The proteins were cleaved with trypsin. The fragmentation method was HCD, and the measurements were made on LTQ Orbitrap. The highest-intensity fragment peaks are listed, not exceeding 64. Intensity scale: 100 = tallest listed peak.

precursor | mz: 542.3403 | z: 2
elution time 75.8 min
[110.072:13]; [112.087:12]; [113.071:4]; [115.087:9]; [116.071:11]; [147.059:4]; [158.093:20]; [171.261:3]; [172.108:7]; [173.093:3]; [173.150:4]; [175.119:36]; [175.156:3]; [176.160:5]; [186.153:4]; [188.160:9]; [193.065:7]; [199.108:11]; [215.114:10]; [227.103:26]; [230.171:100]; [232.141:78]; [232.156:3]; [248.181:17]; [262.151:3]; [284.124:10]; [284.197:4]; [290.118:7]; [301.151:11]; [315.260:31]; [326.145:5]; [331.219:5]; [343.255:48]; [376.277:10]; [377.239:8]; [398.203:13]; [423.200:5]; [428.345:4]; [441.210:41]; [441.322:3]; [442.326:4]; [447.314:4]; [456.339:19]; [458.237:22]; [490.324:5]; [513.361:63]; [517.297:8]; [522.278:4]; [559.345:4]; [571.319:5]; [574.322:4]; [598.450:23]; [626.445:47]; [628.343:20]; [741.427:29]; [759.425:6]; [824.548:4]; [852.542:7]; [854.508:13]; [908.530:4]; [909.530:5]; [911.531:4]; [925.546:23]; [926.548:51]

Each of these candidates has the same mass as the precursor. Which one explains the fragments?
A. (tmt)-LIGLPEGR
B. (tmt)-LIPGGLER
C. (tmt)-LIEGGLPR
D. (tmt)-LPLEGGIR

A. Ion types: b and y; matched: 11 for A, 5 for B, 5 for C and 3 for D.

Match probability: 99%
Identified fragments: 112.087: R-NH3 immonium, 158.093: y1-NH3, 175.119: y1, 199.108: int PE-CO, 215.114: y2-NH3, 227.103: int PE, 230.171: whole tag, 232.141: y2, 284.124: int PEG, 284.197: int IGL, 315.260: a1, 343.255: b1, 428.345: a2, 441.210: y4-NH3, 456.339: b2, 458.237: y4, 513.361: b3, 571.319: y5, 598.450: a4, 626.445: b4, 628.343: y6, 741.427: y7, 824.548: a6, 852.542: b6